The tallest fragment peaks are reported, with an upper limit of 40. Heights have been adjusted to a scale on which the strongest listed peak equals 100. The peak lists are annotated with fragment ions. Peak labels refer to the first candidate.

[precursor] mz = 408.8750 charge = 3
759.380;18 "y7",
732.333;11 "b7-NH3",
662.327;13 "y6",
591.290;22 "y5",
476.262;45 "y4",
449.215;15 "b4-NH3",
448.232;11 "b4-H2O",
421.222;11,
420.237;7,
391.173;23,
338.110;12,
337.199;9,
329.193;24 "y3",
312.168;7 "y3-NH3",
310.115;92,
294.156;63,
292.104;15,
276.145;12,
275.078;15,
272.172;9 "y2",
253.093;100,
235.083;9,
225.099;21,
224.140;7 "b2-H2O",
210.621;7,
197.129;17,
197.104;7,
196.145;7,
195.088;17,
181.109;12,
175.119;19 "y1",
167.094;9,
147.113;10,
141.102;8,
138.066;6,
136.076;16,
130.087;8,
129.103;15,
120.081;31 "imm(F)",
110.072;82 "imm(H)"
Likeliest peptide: QLSHPAN[Deamidated]FGPR - 99%
PTMs: deamidation on N7
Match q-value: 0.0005
Measured neutral mass: 1223.603 Da
Stretches of unproven order: Q1-H4

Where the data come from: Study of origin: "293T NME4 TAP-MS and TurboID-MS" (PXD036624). The sample was prepared from Homo sapiens. Sample details: strain: HEK293T; material: cells; treatment: bait: NME4. Proteins were digested with trypsin. The instrument was Q Exactive HF, and the fragmentation method was HCD.